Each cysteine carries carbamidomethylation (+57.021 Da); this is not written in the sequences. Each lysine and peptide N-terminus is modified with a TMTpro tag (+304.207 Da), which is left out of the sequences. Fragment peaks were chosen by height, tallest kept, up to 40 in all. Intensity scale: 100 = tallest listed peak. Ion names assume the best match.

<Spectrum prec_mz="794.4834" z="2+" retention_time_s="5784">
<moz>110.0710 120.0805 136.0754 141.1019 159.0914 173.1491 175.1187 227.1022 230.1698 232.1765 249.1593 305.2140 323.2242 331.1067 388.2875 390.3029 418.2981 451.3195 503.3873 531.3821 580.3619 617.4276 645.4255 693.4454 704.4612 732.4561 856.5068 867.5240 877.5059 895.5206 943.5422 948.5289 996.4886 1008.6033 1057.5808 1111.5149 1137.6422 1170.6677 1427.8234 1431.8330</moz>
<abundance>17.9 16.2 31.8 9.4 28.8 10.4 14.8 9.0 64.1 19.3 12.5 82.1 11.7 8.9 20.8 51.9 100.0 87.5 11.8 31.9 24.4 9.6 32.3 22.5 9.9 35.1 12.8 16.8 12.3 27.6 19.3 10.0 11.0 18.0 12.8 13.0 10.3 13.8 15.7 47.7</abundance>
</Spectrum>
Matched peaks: {"y1+ +K": 451.3195, "y2+ +E": 580.3619, "y3+ +L": 693.4454, "y4+ +Y": 856.5068, "y5+ +S": 943.5422, "y6+ +N": 1057.5808, "y7+ +L": 1170.6677, "b1+ +L": 418.2981, "b2+ +L": 531.3821, "b3+ +N": 645.4255, "b4+ +S": 732.4561, "b5+ +Y": 895.5206, "b6+ +L": 1008.6033, "b7+ +E": 1137.6422, "b5-H2O+": 877.5059, "a1+": 390.3029, "a2+": 503.3873, "a3+": 617.4276, "a4+": 704.4612, "a5+": 867.5240, "Imm-Y": 136.0754, "intact tag": 305.2140}
Call: LLNSYLEK (confidence 99%)
Mass error: -0.4 ppm; Share of listed intensity explained: 66%; Protein match: Thymidylate kinase (Dtymk, P97930); Location: 52-59; Observed mass: 1586.952 Da; Order not fixed by the main ion series: none

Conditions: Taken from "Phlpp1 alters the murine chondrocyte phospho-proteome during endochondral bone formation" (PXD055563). Sample origin: Mus musculus. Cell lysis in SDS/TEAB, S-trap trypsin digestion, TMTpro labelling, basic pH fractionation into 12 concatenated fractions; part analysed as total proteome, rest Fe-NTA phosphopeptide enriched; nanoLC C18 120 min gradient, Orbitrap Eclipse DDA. The proteins were cleaved with trypsin.